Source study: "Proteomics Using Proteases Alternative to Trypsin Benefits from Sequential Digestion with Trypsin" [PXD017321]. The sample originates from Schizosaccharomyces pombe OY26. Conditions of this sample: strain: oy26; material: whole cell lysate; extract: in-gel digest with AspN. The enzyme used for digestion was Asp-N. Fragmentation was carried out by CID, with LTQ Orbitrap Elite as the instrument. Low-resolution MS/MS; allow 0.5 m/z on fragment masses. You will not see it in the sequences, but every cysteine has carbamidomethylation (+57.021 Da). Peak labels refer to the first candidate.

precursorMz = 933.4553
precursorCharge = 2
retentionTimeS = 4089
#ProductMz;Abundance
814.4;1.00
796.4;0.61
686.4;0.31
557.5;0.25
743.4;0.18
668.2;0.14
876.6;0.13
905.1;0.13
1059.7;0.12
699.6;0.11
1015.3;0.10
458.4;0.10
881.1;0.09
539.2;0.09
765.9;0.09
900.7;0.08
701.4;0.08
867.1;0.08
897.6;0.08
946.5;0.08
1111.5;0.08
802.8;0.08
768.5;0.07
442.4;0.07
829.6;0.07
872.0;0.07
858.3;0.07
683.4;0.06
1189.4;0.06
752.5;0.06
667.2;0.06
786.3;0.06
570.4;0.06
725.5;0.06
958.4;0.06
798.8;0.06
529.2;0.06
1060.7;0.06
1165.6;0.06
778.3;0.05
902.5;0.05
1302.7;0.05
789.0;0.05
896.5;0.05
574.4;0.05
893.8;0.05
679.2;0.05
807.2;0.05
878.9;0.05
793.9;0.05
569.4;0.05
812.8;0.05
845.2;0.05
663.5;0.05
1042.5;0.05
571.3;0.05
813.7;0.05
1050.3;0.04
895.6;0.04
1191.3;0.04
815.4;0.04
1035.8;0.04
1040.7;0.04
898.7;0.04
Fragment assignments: y6 at 679.2, b6-H2O at 683.4, b6 at 701.4, b14^2+ at 765.9, b7 at 829.6, y16-H2O^2+ at 867.1, b16^2+ at 881.1, b10 at 1040.7, y11 at 1165.6
Hits: {"DINETKKGGPFTEITES": 0.90}
Mods: none; Formula: C80H128N20O31; Monoisotopic mass: 1864.9054 Da; Explained intensity: 10%; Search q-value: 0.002; Protein: Saccharopine dehydrogenase [NAD(+), L-lysine-forming] (lys3, Q09694); Location: 227-243; Taxon: Schizosaccharomyces pombe; Order taken from the database: D1-K6, G8-P10, T12-I14, T15-E16